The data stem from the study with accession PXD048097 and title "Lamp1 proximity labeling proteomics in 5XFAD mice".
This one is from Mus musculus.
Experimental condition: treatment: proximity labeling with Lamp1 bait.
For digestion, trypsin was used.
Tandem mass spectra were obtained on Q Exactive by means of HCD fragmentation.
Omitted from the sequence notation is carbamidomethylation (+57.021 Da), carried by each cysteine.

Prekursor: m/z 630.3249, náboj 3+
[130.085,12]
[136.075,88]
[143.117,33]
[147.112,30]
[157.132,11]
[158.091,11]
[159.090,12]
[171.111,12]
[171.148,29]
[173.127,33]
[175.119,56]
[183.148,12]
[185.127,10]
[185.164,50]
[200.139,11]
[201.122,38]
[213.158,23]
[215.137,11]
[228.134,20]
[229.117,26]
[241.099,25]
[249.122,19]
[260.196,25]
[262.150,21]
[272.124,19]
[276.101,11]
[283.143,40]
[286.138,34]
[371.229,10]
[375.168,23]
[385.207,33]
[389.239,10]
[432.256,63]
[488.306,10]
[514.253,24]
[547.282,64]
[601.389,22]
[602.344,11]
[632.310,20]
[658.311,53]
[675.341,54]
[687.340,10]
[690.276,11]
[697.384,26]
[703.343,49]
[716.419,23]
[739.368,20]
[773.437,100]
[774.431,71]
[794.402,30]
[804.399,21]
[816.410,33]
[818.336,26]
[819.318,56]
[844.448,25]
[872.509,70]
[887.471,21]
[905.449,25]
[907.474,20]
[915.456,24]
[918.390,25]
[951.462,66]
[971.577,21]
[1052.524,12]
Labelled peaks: 147.112 -> y(1) +K | 260.196 -> y(2) +I | 389.239 -> y(3) +E | 488.306 -> y(4) +V | 601.389 -> y(5) +L | 716.419 -> y(6) +D | 773.437 -> y(7) +G | 872.509 -> y(8) +V | 971.577 -> y(9) +V | 276.101 -> b(2) +M[Oxidation]Q | 375.168 -> b(3) +V | 690.276 -> b(6) +N[Deamidated]AE | 819.318 -> b(7) +E | 918.390 -> b(8) +V | 130.085 -> y(1)-NH3 | 371.229 -> y(3)-H2O | 1052.524 -> b(10)-CH4SO | 272.124 -> internal-VGD | 286.138 -> internal-VN[Deamidated]A | 385.207 -> internal-VGDL
Sequences that fit:
- M[Oxidation]QVN[Deamidated]AEEVVVGDLVEIK (fairly high, 95%)
Mods: oxidation on M1 and deamidation on N4; Molecular formula: C81H137N19O30S; Precursor mass error: +1.5 ppm; Share of listed intensity explained: 29%; Backbone bonds with an ion: 13 of 16; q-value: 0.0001; Observed mass: 1887.953 Da